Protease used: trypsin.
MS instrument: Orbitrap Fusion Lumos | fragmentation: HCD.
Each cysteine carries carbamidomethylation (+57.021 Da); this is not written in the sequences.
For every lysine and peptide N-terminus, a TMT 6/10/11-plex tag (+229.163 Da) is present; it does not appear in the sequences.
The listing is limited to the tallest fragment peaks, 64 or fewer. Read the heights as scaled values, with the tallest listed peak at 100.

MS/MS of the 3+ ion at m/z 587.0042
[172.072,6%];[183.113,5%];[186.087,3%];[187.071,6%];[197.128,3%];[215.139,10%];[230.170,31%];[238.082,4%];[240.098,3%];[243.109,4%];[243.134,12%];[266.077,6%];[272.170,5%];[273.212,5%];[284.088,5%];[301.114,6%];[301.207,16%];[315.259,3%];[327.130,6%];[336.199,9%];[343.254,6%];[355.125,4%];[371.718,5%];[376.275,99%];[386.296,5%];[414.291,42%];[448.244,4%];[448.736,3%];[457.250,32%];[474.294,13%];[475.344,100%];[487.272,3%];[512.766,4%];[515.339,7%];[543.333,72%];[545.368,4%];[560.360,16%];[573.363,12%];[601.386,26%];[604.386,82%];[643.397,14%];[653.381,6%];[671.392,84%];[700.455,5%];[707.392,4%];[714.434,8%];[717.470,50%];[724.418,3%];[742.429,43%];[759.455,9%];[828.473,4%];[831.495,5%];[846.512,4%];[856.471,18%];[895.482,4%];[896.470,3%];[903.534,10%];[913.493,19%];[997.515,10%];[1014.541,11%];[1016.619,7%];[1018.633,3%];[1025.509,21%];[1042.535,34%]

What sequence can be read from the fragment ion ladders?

The precursor at m/z 587.0042 with charge 3+ has a neutral mass of 1757.991 Da.

y series | from C-terminus | start H2O + H+ (19.018):
y1 376.275: +357.257 = K(+229.16)
y2 475.344: +99.069 = V
y3 604.386: +129.042 = E
y4 717.470: +113.084 = L/I
y5 846.512: +129.042 = E
y6 903.534: +57.022 = G
Interval from the last y ion to the full peptide (MH+): 855.46 = a gap that this step does not resolve

Reading from the N-terminal end, the b series starts at a proton (1.007):
b1 301.207: +300.200 = A with the terminal +229.16
b2 414.291: +113.084 = L/I
b3 543.333: +129.042 = E
b4 671.392: +128.059 = Q
b5 742.429: +71.037 = A
b6 856.471: +114.042 = N
b7 913.493: +57.022 = G
b8 1042.535: +129.042 = E

The matching peptide is ALEQANGELEVK; 1757.993 Da is its calculated mass. Caveat: nothing in these steps tells L from I.

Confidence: secure, 99%
Annotated peaks: 172.072 = NG internal, 186.087 = AN internal, 187.071 = GE internal, 215.139 = LE-CO internal, 230.170 = whole tag, 243.109 = ANG internal, 243.134 = LE internal, 273.212 = a1, 301.114 = NGE internal, 301.207 = b1, 376.275 = y1, 386.296 = a2, 414.291 = b2, 475.344 = y2, 515.339 = a3, 543.333 = b3, 604.386 = y3, 643.397 = a4, 653.381 = b4-H2O, 671.392 = b4, 714.434 = a5, 717.470 = y4, 724.418 = b5-H2O, 742.429 = b5, 828.473 = a6, 846.512 = y5, 856.471 = b6, 895.482 = b7-H2O, 896.470 = b7-NH3, 903.534 = y6, 913.493 = b7, 1014.541 = a8, 1025.509 = b8-NH3, 1042.535 = b8
Likely also present: LMVPAGK (2+), giving 474.294 = b2, 573.363 = b3, 601.386 = y4, 700.455 = y5, 831.495 = y6